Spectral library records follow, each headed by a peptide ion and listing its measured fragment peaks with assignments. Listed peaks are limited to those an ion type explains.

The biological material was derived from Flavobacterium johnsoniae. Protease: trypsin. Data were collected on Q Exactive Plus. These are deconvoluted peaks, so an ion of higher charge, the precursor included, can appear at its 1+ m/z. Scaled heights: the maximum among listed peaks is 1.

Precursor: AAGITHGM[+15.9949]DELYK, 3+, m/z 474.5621
110.072;0.17 Imm-H
115.087;1.00 a2
129.103;0.33 y1-H2O
130.087;0.20 y1-NH3
136.076;0.48 Imm-Y
143.082;0.47 b2
143.118;0.23 GI-CO internal
147.113;0.36 y1
171.113;0.12 GI internal
195.088;0.05 HG internal
200.103;0.04 b3
211.119;0.04 TH-CO internal
239.114;0.13 TH internal
310.177;0.33 y2
409.220;0.06 GITH internal
423.261;0.07 y3
552.302;0.10 y4
611.793;0.05 y10++
807.391;0.31 y7-CH4SO
871.387;0.39 y7
944.449;0.39 y8-CH4SO
1008.447;0.51 y8
1045.497;0.35 y9-CH4SO
1109.494;0.54 y9
1215.600;0.55 y11-CH4SO
1261.598;0.04 y11-H2O
1279.601;0.70 y11
1286.641;0.26 y12-CH4SO
1350.636;0.24 y12
P(correct): 0.99

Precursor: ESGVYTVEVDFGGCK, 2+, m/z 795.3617
120.081;0.18 Imm-F
129.103;0.62 y1-H2O
136.076;0.48 Imm-Y
147.113;0.24 y1
199.071;0.23 b2-H2O
229.118;0.12 VE internal
244.129;0.10 SGV internal
256.093;0.25 b3-H2O
265.119;0.18 YT internal
274.104;0.57 b3
345.177;0.36 a4
355.161;0.30 b4-H2O
364.161;0.18 y4
373.171;0.28 b4
511.234;0.53 y5
626.259;0.37 y6
725.334;0.18 y7
854.372;0.48 y8
953.442;0.29 y9
1054.484;0.89 y10
1199.557;0.25 y11-H2O
1217.545;1.00 y11
P(correct): 0.99